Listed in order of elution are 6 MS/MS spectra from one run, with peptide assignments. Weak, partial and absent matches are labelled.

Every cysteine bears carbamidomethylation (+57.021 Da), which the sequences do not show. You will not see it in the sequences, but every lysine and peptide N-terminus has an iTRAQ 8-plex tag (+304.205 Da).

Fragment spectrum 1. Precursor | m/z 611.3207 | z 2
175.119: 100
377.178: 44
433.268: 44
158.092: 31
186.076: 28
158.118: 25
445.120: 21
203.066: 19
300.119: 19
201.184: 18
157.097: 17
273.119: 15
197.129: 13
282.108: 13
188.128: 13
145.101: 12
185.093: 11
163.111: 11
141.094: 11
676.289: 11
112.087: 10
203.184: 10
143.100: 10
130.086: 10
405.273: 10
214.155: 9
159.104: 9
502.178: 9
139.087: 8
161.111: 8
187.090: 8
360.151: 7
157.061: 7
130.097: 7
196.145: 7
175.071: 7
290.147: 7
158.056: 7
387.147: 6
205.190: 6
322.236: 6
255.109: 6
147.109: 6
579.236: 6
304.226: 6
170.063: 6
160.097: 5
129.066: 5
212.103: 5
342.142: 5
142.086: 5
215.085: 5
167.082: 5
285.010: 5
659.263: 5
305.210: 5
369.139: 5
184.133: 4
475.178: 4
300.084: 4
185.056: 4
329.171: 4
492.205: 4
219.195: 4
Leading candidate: QIPSDSDR 95%
Modified residues: only the fixed ones
Calculated monoisotopic mass: 1220.6304 Da
Bonds covered: 7 of 7
Order not fixed by the main ion series: none
What each peak is: 112.087 imm(R-NH3), 158.092 y1-NH3, 175.119 y1, 273.119 y2-NH3, 282.108 PSD-H2O internal, 290.147 y2, 300.119 PSD internal, 305.210 intact tag, 360.151 y3-NH3, 377.178 y3, 387.147 PSDS internal, 405.273 a1, 433.268 b1, 475.178 y4-NH3, 492.205 y4, 502.178 PSDSD internal, 579.236 y5, 659.263 y6-NH3, 676.289 y6

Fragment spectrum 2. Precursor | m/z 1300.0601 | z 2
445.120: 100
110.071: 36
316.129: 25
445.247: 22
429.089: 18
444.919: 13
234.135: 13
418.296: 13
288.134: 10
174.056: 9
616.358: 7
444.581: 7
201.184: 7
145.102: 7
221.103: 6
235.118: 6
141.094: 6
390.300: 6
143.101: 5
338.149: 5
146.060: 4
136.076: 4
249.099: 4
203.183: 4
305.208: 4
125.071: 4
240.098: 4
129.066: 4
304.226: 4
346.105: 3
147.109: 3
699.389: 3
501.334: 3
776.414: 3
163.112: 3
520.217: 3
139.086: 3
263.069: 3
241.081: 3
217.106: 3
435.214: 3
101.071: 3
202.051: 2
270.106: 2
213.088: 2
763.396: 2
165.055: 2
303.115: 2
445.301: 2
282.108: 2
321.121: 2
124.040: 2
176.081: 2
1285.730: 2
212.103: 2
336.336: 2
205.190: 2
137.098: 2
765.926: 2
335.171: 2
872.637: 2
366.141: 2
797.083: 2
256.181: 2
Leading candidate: no confident match

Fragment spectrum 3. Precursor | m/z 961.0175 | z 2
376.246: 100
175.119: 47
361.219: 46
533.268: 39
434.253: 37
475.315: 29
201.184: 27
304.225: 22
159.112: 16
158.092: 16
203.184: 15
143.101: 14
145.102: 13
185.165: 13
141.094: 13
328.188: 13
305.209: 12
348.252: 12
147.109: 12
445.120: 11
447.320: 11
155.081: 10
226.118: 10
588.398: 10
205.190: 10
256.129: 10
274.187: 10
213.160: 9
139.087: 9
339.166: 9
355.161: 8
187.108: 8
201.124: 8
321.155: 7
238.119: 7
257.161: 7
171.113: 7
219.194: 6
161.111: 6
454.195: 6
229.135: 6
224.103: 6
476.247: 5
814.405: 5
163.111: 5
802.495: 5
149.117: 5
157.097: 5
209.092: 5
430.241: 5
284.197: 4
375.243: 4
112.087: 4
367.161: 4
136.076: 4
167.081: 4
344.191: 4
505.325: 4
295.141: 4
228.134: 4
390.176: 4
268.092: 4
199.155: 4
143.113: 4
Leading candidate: unidentified

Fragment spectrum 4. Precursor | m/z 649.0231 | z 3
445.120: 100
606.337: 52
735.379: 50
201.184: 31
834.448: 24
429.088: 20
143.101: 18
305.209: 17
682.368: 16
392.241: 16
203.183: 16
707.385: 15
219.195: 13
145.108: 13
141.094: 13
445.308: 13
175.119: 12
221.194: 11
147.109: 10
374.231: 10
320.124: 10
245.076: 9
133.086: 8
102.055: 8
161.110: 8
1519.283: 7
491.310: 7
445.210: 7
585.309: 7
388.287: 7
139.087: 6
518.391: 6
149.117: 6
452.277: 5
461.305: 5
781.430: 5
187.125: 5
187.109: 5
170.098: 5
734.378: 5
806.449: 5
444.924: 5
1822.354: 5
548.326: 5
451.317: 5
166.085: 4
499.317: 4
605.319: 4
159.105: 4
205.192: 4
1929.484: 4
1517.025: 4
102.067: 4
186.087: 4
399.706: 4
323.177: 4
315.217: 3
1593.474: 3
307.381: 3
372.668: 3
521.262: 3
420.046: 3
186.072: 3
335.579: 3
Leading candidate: unidentified

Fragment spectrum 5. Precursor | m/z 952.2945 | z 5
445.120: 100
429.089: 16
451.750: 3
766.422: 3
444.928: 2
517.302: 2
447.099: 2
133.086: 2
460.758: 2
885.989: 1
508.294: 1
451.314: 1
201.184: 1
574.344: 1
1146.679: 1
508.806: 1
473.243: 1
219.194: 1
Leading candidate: no confident match

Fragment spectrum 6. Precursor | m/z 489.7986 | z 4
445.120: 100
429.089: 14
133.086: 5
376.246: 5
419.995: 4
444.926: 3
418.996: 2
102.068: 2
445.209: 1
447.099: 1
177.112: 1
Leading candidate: none found

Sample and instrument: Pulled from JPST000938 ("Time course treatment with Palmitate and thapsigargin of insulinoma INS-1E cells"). Material from Rattus rattus was analysed. Protease for the digest: trypsin. Instrument: LTQ Orbitrap Velos, HCD.